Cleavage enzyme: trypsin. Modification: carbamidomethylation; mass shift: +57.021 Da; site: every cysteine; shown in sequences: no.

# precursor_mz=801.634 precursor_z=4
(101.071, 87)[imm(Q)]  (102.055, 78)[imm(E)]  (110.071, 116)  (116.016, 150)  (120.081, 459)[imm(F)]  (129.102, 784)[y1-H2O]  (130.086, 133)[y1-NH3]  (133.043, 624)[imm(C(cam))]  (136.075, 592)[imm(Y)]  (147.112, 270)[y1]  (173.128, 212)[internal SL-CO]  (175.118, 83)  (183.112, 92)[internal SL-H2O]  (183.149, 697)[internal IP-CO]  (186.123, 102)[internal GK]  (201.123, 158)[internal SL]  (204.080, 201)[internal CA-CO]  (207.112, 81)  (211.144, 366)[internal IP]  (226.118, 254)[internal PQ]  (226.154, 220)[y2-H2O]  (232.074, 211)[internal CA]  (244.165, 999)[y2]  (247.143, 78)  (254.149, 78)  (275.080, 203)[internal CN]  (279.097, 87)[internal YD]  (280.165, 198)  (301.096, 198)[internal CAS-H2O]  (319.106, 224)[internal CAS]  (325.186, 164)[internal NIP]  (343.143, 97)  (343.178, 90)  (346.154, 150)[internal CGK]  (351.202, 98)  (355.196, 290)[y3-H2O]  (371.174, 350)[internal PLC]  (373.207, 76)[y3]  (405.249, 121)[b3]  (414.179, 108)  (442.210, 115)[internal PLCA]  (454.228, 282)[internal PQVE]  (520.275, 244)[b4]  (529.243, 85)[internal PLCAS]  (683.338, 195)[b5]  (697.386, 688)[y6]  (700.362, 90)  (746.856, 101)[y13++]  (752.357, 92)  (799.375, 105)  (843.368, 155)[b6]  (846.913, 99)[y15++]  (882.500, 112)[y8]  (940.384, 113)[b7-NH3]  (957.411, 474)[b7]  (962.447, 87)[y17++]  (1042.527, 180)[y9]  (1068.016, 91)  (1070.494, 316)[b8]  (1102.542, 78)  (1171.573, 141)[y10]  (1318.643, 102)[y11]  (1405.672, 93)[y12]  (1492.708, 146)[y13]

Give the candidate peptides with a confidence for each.
KLYDYCNIPLCASLSSFECGKPQVEPK
Chance of being right: 0.99

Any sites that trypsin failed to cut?
1, after K1.

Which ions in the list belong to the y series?
y1, y2, y3, y6, y8, y9, y10, y11, y12, y13, y15 and y17.

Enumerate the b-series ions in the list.
b3, b4, b5, b6, b7 and b8.

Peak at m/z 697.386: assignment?
m/z 697.386 is identified as y6, representing the last 6 residues (PQVEPK), charge 1+.